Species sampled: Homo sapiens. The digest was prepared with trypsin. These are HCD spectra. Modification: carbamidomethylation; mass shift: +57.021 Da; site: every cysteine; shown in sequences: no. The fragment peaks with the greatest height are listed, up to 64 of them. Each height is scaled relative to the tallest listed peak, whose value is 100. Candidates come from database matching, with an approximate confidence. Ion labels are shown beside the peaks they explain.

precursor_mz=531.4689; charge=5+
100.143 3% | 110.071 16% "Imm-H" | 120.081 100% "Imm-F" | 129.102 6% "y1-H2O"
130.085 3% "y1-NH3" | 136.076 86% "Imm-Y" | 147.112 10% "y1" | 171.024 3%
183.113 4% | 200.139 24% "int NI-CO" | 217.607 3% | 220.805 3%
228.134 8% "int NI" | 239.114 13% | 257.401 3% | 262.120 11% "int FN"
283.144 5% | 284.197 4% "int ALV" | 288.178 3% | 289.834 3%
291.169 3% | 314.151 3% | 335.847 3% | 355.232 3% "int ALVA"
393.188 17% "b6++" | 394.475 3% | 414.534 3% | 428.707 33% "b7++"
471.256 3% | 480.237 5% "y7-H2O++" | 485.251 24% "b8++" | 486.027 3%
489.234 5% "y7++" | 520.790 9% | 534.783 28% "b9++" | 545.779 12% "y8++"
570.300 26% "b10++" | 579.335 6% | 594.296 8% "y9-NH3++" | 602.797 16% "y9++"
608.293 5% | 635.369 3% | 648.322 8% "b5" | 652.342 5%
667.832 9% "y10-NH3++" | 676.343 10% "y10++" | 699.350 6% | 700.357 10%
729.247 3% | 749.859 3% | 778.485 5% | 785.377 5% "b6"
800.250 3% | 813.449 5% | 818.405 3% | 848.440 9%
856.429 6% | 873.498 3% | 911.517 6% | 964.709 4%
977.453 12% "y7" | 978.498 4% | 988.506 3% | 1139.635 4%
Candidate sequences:
- RNDYVHALVAYFNIEFTRCHK [99%]
Molecular formula: C120H177N35O32S; Theoretical neutral mass: 2652.3020 Da; Precursor mass error: +2.3 ppm; Share of listed intensity explained: 74%; Protein match: Protein arginine N-methyltransferase 1 (PRMT1, Q99873); Precursor neutral mass: 2652.308 Da